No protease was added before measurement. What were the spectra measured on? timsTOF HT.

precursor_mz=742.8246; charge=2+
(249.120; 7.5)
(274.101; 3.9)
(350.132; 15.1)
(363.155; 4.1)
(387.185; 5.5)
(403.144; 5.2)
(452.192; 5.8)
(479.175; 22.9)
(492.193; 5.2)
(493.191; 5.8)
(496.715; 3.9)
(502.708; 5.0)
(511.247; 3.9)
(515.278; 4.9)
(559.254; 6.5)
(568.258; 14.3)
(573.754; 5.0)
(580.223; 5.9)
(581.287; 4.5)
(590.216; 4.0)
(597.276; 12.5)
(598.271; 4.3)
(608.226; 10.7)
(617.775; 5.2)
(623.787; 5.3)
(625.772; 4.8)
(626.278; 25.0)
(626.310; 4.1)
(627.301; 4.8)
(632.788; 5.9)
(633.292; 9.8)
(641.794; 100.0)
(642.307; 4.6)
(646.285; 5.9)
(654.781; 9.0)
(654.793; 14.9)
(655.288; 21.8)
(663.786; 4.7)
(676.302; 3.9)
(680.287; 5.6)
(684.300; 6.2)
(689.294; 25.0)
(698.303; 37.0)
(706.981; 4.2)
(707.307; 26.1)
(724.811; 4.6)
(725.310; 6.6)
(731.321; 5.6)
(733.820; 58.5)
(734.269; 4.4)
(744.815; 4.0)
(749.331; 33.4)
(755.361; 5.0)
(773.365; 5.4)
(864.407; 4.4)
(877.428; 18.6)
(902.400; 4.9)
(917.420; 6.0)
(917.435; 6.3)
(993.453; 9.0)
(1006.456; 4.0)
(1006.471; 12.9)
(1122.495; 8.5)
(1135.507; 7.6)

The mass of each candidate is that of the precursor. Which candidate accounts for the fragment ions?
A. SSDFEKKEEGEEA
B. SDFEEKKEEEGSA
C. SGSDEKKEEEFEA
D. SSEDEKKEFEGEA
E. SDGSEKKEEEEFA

B, which is SDFEEKKEEEGSA. b and y ions matched to peaks: 2 for A, 17 for B, 1 for C, 1 for D and 2 for E.

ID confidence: 99%
Fragment assignments:
363.16: y4
492.19: y5
749.33: y7
877.43: y8
1006.47: y9
1135.51: y10
568.26: y10(2+)
641.79: y11(2+)
350.13: b3
479.18: b4
608.23: b5
864.41: b7
993.45: b8
1122.50: b9
626.28: b10(2+)
654.78: b11(2+)
698.30: b12(2+)
731.32: y7-H2O
559.25: y10-H2O(2+)
632.79: y11-H2O(2+)
633.29: y11-NH3(2+)
590.22: b5-H2O
689.29: b12-H2O(2+)
580.22: a5
733.82: p-H2O(2+)
274.10: internal EGS
387.19: internal EEK
403.14: internal EEGS